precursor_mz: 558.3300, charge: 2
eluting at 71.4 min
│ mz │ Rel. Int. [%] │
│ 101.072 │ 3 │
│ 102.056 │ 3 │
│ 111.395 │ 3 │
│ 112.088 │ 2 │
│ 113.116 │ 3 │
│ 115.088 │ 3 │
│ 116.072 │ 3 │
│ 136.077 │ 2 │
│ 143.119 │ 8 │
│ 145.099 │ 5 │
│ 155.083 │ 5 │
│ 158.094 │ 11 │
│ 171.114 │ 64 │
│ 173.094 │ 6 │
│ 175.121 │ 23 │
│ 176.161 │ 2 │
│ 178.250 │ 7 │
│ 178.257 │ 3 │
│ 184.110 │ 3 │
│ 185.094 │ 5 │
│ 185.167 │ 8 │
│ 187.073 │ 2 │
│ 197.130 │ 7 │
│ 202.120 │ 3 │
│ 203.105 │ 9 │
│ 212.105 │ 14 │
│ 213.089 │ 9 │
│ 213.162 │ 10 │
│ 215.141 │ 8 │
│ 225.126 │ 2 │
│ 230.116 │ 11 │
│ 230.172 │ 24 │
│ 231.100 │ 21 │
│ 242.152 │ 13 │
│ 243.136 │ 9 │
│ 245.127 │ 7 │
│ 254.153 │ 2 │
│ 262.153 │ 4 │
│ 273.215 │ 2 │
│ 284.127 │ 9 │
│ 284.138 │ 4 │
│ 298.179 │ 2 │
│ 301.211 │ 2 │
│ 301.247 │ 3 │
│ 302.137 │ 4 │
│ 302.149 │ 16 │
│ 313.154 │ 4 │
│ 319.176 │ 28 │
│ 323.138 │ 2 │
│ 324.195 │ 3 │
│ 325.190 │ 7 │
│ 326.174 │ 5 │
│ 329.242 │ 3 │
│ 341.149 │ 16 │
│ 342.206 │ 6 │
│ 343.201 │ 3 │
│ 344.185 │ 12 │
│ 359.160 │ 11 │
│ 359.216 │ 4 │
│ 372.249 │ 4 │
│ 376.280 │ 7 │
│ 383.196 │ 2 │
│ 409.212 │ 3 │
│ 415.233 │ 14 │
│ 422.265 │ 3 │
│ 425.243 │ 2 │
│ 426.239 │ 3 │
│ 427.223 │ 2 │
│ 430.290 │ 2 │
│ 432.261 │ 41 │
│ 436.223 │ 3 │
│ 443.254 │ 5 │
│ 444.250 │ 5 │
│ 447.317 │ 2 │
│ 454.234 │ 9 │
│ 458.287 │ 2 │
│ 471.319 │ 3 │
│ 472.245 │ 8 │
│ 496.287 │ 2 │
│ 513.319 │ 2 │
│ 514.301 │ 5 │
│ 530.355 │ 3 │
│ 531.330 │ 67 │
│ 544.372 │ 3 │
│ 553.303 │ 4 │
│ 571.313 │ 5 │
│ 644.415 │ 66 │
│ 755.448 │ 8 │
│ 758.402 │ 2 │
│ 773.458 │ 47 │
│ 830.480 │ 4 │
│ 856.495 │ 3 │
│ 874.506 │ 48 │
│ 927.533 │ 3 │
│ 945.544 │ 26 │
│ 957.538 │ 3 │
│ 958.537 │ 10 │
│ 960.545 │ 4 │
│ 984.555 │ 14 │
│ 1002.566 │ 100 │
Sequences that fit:
#1 IGATEIVIGSR	confident
PTMs: none
Elemental formula: C48H86N14O16
Precursor error: +9.7 ppm
Share of listed intensity explained: 81%
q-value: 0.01
Protein: UspA domain protein (Dhaf_4616, B8FXL6)
Position in protein: 102-112
Stretches of unproven order: none
Peak labels: 102.06 = imm(E), 112.09 = imm(R-NH3), 143.12 = a2, 145.10 = int(AT-CO), 155.08 = int(AT-H2O), 158.09 = y1-NH3, 171.11 = b2, 173.09 = int(AT), 175.12 = y1, 185.17 = int(IV-CO), 203.11 = int(TE-CO), 212.11 = int(GAT-H2O), 213.09 = int(TE-H2O), 213.16 = int(IV), 215.14 = int(EI-CO), 225.13 = int(EI-H2O), 230.12 = int(GAT), 231.10 = int(TE), 242.15 = b3, 243.14 = int(EI), 245.13 = y2-NH3, 262.15 = y2, 284.13 = int(ATE-H2O), 302.14 = int(ATE), 302.15 = y3-NH3, 319.18 = y3, 324.20 = int(EIV-H2O), 325.19 = b4-H2O, 326.17 = int(TEI-H2O), 342.21 = int(EIV), 343.20 = b4, 344.19 = int(TEI), 359.16 = int(GATE), 415.23 = y4-NH3, 432.26 = y4, 443.25 = int(TEIV), 444.25 = a5, 454.23 = b5-H2O, 472.25 = b5, 513.32 = y5-H2O, 514.30 = y5-NH3, 531.33 = y5, 644.42 = y6, 755.45 = y7-H2O, 773.46 = y7, 856.50 = y8-H2O, 874.51 = y8, 927.53 = y9-H2O, 945.54 = y9, 984.56 = y10-H2O, 1002.57 = y10

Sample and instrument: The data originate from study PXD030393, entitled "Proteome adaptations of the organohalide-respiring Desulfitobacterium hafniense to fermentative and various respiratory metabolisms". The sample analysed here came from Desulfitobacterium hafniense DCB-2. Recorded for this sample: strain: DCB-2; material: cells; extract: OFF-Gel peptide fraction; fraction: 06. Peptides were generated by digestion with trypsin. MS2 spectra: HCD, acquired on Orbitrap Fusion Lumos.